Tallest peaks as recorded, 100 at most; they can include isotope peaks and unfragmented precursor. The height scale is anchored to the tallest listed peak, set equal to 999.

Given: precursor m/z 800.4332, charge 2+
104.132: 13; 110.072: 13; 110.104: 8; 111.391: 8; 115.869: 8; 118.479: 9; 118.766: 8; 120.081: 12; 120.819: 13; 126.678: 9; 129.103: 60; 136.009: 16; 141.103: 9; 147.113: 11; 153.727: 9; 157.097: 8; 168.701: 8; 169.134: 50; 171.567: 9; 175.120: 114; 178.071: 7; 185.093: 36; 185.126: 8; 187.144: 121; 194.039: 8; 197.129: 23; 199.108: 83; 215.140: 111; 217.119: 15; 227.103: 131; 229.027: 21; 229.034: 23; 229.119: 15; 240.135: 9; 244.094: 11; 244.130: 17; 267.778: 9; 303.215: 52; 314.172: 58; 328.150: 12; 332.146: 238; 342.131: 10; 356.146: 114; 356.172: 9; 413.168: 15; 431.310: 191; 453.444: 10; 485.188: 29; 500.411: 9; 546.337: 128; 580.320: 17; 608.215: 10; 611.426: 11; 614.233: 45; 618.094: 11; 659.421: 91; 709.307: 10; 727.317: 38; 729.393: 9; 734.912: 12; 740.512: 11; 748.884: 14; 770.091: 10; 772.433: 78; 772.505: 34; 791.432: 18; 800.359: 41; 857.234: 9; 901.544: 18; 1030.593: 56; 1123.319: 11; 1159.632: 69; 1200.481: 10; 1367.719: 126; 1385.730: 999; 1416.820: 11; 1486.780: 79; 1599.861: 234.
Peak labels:
175.120  y1+
303.215  y2+
431.310  y3+
546.337  y4+
659.421  y5+
772.505  y6+
901.544  y7+
1030.593  y8+
1159.632  y9+
580.320  y9++
1385.730  y11+
1486.780  y12+
215.140  b2+
1367.719  y11-H2O+
197.129  b2-H2O+
187.144  a2+
791.432  p-H2O++
1599.861  p+
199.108  internal TP
227.103  internal PE
229.119  internal LN(+0.98)
244.130  internal N(+0.98)K
328.150  internal TPE
356.146  internal PEE
485.188  internal PEEE
614.233  internal PEEEE
727.317  internal PEEEEI
Suggested sequence: LTPEEEEILN(+0.98)KKR [confident]
Calculated mass: 1598.8516 Da | Precursor mass error: +0.2 ppm | Intensity explained: 74% | Bond coverage: 11 of 12 | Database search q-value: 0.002 | Species: Mus musculus

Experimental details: The biological material was derived from Mus musculus. Proteolysis: trypsin. The measurements were made on Q Exactive HF. These are deconvoluted peaks, so an ion of higher charge, the precursor included, can appear at its 1+ m/z.